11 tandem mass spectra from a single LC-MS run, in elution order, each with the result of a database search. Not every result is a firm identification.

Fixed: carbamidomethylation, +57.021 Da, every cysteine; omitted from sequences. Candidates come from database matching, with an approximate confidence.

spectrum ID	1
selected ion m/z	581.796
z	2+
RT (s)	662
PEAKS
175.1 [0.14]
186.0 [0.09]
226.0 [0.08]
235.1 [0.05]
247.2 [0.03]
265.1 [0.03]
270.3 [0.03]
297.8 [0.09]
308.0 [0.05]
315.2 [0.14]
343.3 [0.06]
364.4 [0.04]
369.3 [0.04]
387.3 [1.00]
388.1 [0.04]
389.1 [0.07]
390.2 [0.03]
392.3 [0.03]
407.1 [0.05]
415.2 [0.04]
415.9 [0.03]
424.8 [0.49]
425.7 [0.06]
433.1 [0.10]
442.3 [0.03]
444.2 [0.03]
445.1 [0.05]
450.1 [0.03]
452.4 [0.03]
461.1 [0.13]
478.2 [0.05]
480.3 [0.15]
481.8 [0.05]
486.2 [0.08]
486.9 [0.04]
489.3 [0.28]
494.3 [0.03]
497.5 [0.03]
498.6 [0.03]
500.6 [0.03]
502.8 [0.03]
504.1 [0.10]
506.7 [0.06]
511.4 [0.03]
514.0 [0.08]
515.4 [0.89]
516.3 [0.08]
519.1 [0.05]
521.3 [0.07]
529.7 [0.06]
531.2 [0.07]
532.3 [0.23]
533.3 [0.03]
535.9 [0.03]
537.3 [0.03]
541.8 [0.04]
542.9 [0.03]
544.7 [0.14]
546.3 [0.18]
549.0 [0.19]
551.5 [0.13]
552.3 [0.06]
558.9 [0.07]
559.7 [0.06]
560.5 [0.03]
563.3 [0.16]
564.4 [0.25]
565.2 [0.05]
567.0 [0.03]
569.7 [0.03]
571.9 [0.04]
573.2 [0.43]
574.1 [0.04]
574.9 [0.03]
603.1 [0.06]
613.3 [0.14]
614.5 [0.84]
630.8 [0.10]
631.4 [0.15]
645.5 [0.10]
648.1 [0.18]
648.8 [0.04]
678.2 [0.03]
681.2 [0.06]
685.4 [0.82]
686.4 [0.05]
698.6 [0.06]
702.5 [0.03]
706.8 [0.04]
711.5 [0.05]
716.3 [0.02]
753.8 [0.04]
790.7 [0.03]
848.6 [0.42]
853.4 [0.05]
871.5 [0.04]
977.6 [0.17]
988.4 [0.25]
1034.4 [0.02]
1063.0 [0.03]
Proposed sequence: ANEYAVKPDR - 0.99
Peaks accounted for: y_1 175.1; y_3 387.3; y_4 515.4; y_5 614.5; y_6 685.4; y_7 848.6; y_7++ 424.8; y_8 977.6; y_8++ 489.3; y_9++ 546.3; b_2 186.0; b_3 315.2; b_4 478.2; b_9 988.4; y_3-H2O 369.3; b_4-NH3 461.1; b_5-H2O 531.2; b_5-NH3 532.3; b_6-NH3 631.4; precursor-H2O++ 573.2; y_3 13C 388.1; y_4 13C 516.3; b_5-NH3 13C 533.3; y_6 13C 686.4

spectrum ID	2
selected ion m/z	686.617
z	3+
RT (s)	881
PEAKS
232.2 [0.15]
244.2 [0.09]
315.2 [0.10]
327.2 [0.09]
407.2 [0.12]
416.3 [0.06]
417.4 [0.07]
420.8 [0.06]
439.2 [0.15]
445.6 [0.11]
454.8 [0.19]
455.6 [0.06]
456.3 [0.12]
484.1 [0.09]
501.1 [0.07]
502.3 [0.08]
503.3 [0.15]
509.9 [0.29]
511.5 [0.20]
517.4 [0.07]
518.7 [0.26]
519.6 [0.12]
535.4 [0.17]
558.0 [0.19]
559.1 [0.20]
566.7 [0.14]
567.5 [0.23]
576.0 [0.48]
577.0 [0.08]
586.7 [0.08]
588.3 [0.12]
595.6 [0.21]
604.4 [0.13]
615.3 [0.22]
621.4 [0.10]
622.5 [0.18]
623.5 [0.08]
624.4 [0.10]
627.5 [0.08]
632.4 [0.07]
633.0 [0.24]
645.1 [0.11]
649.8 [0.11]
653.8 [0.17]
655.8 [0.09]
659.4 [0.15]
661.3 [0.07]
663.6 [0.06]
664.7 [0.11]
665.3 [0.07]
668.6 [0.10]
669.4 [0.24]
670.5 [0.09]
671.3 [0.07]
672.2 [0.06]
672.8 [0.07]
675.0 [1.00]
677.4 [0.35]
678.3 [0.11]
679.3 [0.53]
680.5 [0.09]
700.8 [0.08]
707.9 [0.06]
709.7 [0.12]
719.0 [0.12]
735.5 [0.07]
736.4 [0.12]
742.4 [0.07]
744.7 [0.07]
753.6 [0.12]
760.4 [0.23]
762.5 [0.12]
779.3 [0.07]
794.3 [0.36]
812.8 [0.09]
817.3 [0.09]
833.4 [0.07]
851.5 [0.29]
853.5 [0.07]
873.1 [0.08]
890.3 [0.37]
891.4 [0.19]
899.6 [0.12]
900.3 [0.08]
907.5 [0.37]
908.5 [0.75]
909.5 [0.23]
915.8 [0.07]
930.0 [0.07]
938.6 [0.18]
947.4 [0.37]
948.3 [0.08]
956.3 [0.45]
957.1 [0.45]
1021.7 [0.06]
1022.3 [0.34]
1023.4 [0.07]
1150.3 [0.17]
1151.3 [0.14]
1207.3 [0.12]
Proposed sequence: KDGN(+0.98)GDGDFDQGGDGSQM(+15.99)IK - 0.95
Peaks accounted for: y_3 407.2; y_4 535.4; y_5 622.5; y_6 679.3; y_7 794.3; y_8 851.5; y_9 908.5; y_10++ 518.7; y_12++ 649.8; b_2 244.2; b_4 416.3; b_6 588.3; b_7 645.1; b_8 760.4; b_9 907.5; b_10 1022.3; b_11 1150.3; b_11++ 576.0; b_12 1207.3; b_13++ 633.0; b_15++ 719.0; b_16++ 762.5; b_19++ 956.3; y_4-H2O 517.4; y_6-H2O 661.3; y_8-H2O 833.4; b_5-NH3 456.3; b_8-H2O 742.4; b_19-H2O++ 947.4; b_12++ or y_5-H2O 604.4; y_5 13C 623.5; y_6 13C 680.5; y_9 13C 909.5; b_10 13C 1023.4; b_11 13C 1151.3

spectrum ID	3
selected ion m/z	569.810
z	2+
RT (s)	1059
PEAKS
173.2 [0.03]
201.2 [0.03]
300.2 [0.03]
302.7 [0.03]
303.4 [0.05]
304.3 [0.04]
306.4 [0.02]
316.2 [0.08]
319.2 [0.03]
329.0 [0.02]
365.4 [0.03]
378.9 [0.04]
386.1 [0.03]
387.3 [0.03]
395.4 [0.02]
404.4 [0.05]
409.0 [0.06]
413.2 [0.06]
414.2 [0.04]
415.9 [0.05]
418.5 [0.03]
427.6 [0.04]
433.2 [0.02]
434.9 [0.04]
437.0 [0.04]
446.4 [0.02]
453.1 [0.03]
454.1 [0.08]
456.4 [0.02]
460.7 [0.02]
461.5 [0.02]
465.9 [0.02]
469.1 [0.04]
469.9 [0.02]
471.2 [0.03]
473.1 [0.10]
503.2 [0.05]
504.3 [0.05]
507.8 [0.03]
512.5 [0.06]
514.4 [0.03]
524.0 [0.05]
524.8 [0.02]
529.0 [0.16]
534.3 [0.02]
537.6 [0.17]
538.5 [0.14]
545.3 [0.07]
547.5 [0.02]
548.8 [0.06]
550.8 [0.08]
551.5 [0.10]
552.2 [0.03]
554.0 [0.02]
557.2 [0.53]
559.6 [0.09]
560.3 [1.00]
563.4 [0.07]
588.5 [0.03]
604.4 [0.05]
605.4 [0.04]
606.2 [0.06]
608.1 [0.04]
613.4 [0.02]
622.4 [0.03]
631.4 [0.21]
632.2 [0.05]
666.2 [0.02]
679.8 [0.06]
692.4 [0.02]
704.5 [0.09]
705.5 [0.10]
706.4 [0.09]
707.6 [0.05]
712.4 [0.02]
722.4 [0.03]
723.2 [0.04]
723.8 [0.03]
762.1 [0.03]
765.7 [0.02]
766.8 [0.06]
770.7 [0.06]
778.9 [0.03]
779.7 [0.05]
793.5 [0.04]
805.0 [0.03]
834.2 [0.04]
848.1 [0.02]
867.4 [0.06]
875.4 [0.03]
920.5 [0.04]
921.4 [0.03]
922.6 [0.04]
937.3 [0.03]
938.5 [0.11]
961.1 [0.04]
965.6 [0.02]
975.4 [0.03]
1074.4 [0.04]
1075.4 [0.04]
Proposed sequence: SLANSGTVYVK - 0.98
Peaks accounted for: y_8 867.4; y_9 938.5; b_2 201.2; b_4 386.1; b_5 473.1; b_7 631.4; b_8-H2O 712.4; b_9-H2O 875.4; a_2 173.2; precursor-H2O++ 560.3; b_7 13C 632.2

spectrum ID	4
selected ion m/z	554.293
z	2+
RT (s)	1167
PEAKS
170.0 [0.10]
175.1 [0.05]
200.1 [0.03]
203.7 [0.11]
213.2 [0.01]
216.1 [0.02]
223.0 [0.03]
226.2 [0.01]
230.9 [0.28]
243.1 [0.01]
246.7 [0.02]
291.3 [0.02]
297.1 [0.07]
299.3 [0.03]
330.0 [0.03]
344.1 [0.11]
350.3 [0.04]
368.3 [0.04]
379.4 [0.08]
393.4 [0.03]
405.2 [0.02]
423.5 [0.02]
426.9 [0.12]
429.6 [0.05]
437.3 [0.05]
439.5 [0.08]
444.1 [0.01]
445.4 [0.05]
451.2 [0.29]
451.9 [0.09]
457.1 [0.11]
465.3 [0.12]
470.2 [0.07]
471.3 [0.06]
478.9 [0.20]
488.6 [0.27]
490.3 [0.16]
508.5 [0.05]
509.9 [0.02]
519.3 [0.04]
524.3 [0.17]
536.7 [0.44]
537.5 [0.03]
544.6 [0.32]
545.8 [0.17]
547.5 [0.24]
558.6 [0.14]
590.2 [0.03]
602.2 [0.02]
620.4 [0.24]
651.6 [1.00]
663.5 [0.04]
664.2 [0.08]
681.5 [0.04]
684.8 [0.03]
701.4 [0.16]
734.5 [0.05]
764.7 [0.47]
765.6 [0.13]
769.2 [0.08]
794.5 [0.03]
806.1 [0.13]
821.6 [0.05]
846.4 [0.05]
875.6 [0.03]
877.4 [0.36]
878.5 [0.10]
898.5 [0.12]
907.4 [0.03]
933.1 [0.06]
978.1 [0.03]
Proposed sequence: TELLYNQAR - 0.99
Peaks accounted for: y_1 175.1; y_5 651.6; y_6 764.7; y_7 877.4; y_7++ 439.5; b_2 230.9; b_3 344.1; b_4 457.1; b_5 620.4; b_6 734.5; y_4-H2O 470.2; b_2-H2O 213.2; b_5-H2O 602.2; y_6 13C 765.6; y_7 13C 878.5

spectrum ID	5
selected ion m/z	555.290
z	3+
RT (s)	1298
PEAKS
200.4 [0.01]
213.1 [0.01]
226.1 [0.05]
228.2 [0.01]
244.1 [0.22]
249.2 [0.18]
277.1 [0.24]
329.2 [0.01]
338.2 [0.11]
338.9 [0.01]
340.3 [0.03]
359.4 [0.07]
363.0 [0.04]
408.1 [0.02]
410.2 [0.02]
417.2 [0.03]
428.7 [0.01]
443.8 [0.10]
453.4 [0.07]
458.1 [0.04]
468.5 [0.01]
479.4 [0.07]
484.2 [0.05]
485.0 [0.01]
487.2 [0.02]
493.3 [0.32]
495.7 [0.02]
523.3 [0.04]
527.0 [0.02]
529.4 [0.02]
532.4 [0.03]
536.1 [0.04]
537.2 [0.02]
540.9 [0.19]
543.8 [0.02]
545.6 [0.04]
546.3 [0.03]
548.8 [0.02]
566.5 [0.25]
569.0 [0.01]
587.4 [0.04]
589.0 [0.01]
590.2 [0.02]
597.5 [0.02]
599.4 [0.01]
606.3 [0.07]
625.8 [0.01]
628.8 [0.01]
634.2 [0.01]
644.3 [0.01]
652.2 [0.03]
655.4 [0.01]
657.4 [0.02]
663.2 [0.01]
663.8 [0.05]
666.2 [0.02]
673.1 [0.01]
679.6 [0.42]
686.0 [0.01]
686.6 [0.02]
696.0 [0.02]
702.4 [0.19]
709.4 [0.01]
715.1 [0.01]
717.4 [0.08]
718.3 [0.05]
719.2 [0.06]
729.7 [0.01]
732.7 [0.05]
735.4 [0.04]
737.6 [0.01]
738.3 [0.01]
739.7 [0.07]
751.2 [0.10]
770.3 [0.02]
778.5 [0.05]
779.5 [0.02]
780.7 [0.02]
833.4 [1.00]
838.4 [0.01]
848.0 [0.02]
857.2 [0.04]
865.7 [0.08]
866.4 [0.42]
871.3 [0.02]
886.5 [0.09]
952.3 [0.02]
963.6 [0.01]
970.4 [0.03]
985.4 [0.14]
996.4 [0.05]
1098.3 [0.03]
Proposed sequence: TVKAEQNDVIIDYR - 0.90
Peaks accounted for: y_2 338.2; y_3 453.4; y_4 566.5; y_5 679.6; y_5++ 340.3; y_6 778.5; y_12++ 732.7; b_6 657.4; b_8 886.5; b_8++ 443.8; b_9 985.4; b_9++ 493.3; b_10-H2O++ 540.9; y_6 13C 779.5

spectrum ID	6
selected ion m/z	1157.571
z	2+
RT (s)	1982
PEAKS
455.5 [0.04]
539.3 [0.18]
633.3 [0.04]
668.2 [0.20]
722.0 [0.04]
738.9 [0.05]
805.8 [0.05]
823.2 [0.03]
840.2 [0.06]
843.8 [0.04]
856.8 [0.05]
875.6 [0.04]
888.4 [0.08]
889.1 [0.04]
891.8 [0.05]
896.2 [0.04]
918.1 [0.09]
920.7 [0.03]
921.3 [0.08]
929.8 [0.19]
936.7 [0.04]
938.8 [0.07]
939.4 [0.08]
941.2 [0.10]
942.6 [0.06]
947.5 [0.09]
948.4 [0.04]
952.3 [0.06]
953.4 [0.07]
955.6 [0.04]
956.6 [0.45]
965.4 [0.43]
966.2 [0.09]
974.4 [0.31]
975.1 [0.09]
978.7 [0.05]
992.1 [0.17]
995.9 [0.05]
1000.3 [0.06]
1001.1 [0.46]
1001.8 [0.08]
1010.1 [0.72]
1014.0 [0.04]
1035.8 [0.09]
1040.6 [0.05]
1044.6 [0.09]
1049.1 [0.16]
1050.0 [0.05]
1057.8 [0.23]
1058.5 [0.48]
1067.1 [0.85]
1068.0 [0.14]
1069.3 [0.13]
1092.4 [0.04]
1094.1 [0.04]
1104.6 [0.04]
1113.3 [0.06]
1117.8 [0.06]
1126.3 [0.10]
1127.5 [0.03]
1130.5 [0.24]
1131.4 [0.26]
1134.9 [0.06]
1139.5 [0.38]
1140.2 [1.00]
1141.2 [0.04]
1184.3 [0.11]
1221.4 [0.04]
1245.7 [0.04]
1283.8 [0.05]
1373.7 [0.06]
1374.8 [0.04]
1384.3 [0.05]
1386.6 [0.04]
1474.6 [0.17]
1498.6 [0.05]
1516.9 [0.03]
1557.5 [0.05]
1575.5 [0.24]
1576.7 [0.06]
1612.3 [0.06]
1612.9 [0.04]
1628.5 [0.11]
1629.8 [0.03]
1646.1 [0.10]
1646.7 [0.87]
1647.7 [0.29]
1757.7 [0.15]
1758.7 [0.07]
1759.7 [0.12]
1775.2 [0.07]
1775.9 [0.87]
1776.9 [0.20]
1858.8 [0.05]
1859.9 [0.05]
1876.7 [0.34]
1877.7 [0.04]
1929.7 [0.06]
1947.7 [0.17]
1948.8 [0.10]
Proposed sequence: EINVVFNNTVDKTTAETAANY - 0.99
Peaks accounted for: y_5 539.3; y_6 668.2; y_8 840.2; y_9 941.2; y_10 1069.3; y_11 1184.3; y_14 1498.6; y_16 1759.7; y_17++ 929.8; b_10 1130.5; b_12 1373.7; b_13 1474.6; b_14 1575.5; b_15 1646.7; b_16 1775.9; b_16++ 888.4; b_17 1876.7; b_18 1947.7; b_18++ 974.4; b_19++ 1010.1; b_20++ 1067.1; y_8-NH3 823.2; b_10-NH3 1113.3; b_15-NH3 1629.8; b_16-H2O 1757.7; b_12 13C 1374.8; b_14 13C 1576.7; b_15 13C 1647.7; b_16 13C 1776.9; b_17 13C 1877.7; b_18 13C 1948.8

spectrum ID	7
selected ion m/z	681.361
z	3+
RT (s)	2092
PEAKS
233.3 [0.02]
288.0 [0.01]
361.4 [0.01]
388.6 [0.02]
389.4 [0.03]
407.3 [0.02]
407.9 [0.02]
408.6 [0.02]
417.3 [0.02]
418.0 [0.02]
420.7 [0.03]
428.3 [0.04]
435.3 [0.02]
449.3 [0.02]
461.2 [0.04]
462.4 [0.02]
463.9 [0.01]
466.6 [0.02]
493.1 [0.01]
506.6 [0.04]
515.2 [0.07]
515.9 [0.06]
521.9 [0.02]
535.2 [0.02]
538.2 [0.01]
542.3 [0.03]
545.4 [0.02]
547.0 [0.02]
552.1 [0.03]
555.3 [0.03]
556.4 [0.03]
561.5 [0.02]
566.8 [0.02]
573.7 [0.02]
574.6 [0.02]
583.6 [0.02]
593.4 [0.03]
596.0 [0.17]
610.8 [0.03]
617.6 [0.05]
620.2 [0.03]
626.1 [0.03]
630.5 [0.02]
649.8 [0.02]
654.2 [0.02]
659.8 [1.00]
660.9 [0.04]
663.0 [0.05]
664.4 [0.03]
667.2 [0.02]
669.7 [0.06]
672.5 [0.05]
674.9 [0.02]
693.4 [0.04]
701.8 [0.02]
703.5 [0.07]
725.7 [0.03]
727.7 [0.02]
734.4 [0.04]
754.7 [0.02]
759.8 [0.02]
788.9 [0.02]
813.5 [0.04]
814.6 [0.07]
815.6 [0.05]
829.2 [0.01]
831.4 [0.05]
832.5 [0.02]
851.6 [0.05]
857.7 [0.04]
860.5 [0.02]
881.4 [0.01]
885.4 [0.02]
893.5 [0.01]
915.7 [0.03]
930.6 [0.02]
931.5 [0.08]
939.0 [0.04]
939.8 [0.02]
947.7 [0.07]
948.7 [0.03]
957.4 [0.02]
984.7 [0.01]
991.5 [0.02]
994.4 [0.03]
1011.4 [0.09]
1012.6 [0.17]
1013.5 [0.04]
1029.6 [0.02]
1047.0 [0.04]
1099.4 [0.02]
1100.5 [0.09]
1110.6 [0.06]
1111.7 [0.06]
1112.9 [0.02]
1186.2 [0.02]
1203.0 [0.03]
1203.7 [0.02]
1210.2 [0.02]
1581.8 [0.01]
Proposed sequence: RFIQM(+15.99)FGDVVQEIGKEK picked at isotope +2 - 0.75; or RFIQ(+0.98)M(+15.99)FGDVVQEIGKEK picked at isotope +1 - 0.25
The 1 Da shift has two readings: isotope or deamidation.
Peaks accounted for, assuming the first: y_4 461.2; y_6 703.5; y_7 831.4; y_8 930.6; y_9 1029.6; y_9++ 515.2; b_3 417.3; b_4 545.4; b_8 1011.4; b_9 1110.6; b_16++ 947.7; y_7-H2O 813.5; y_9-NH3 1012.6; y_7 13C 832.5; y_9-NH3 13C 1013.5

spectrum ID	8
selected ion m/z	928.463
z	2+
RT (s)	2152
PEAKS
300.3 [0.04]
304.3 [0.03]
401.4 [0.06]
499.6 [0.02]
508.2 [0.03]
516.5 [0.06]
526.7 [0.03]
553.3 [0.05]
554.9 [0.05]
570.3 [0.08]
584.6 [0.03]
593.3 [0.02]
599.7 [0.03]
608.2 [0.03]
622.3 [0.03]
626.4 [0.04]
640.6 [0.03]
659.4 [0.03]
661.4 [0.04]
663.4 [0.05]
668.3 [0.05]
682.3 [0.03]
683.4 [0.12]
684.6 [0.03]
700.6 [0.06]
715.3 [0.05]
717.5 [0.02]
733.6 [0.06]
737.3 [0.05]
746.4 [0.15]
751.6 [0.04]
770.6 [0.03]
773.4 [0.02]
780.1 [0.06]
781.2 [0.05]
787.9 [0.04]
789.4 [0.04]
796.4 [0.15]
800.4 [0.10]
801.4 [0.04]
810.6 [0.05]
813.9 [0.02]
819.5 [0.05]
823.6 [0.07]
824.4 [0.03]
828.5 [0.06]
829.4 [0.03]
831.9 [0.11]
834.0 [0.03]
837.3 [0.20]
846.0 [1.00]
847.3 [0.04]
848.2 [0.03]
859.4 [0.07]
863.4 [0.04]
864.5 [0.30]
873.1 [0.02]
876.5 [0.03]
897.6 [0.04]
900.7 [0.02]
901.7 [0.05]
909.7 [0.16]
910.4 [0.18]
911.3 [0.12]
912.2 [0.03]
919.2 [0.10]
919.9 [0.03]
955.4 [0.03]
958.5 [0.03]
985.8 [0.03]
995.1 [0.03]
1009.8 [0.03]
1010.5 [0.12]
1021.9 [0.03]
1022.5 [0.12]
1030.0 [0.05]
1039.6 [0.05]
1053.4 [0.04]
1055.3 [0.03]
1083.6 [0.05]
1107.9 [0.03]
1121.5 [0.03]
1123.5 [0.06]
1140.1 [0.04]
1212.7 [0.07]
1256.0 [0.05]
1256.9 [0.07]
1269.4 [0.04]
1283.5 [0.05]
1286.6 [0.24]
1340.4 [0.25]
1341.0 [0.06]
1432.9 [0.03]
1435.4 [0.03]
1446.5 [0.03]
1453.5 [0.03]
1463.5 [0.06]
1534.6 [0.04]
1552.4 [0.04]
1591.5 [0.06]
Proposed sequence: TGAQLVYISADDDNKVF - 0.99
Peaks accounted for: y_5 622.3; y_6 737.3; y_9 1010.5; y_10 1123.5; y_11 1286.6; b_6 570.3; b_7 733.6; b_15++ 796.4; b_16++ 846.0; b_6-NH3 553.3; b_7-H2O 715.3; b_8-H2O 828.5; precursor-H2O++ 919.2

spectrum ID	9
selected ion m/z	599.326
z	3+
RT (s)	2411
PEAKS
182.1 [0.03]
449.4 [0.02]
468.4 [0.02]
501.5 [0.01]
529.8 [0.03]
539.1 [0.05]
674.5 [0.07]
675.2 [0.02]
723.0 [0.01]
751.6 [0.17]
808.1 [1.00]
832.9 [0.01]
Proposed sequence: LKGHNDVEIIDLPGIY - 0.90
Peaks accounted for: y_1 182.1; b_12++ 674.5; b_14++ 751.6; b_15++ 808.1; b_15+++ 539.1

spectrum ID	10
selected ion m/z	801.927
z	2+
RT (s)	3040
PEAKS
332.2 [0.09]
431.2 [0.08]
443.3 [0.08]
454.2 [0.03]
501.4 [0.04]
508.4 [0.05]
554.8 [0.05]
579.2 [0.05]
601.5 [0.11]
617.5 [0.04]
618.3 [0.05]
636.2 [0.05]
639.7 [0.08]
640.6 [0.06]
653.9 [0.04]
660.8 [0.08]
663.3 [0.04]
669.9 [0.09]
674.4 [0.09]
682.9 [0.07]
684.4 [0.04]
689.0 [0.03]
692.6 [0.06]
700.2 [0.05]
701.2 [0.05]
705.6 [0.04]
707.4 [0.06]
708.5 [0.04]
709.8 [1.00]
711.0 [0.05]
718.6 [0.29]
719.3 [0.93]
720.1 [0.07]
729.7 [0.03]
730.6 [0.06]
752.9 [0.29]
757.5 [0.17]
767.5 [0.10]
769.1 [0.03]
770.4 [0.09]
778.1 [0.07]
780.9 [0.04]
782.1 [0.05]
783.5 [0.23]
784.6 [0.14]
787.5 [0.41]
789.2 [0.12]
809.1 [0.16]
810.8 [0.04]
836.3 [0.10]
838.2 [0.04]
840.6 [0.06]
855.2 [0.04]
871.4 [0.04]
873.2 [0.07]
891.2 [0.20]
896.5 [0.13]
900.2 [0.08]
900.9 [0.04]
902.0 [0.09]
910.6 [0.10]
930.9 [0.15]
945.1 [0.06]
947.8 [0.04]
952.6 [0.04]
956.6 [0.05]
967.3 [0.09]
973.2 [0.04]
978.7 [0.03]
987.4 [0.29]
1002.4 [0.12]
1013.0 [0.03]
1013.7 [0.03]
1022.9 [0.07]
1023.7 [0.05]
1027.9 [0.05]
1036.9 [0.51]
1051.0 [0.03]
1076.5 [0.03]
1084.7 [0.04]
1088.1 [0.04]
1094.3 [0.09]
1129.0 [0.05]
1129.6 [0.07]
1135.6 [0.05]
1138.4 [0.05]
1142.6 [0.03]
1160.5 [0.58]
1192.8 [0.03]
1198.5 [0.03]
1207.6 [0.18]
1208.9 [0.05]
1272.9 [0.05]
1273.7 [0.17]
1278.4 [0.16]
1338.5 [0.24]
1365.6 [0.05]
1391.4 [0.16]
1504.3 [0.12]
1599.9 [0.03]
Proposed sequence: ESILPNLEAGNSLVF - 0.80; or anything else - 0.20
Peaks accounted for: y_5 579.2; y_7 707.4; y_8 836.3; y_11 1160.5; y_12 1273.7; b_4 443.3; b_7 767.5; b_8 896.5; b_9 967.3; b_11 1138.4; b_13 1338.5; y_6-H2O 618.3; y_11-H2O 1142.6; b_12-H2O 1207.6

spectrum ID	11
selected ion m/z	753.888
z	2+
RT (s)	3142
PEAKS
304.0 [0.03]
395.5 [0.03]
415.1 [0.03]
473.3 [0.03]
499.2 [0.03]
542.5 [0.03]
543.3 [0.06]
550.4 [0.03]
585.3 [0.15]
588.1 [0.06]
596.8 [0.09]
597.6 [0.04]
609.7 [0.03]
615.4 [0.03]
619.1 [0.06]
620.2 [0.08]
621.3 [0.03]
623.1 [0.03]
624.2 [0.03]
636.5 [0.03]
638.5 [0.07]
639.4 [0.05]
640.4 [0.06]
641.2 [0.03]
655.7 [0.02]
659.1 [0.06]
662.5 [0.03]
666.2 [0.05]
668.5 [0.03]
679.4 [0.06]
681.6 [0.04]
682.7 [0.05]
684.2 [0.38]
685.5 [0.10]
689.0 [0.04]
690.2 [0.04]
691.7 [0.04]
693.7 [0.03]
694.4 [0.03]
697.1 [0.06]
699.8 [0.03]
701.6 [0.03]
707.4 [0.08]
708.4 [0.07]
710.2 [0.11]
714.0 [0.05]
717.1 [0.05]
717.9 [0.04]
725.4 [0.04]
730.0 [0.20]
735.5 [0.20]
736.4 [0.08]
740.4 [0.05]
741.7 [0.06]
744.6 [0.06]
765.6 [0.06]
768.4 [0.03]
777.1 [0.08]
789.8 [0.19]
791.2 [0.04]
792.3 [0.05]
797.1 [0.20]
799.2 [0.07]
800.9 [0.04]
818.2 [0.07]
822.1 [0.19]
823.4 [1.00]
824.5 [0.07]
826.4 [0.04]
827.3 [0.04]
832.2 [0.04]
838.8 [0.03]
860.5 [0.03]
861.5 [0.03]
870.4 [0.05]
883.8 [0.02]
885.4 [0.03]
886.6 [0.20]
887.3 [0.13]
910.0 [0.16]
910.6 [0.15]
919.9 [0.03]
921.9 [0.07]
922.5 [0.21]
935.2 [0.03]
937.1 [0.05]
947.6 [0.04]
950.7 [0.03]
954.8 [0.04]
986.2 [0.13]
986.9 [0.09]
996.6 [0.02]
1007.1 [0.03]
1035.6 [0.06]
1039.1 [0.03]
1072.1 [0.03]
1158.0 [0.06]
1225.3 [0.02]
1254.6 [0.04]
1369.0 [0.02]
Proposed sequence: AGDEVLVLLDQTSF - 0.80; or anything else - 0.20
Peaks accounted for: y_6 710.2; y_7 823.4; y_8 922.5; y_9 1035.6; b_6 585.3; b_7 684.2; b_8 797.1; b_9 910.6; b_12 1254.6; b_7-H2O 666.2; y_7 13C 824.5

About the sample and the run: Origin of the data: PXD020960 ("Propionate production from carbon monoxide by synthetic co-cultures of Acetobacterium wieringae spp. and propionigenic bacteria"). Species listed for the study: Acetobacterium wieringae and Anaerotignum neopropionicum DSM 3847. Cell pellets lysed in SDS buffer with sonication; 60 µg protein run shortly on SDS-PAGE, lane cut into four slices, reduced, alkylated, in-gel trypsin digested, C18 cleanup; nanoLC C18 reversed phase, LTQ-Orbitrap XL positive mode, data-dependent CID MS/MS, label-free quantitation. The sample was digested using trypsin. Fragmentation: CID. Fragment tolerance: 0.5 m/z.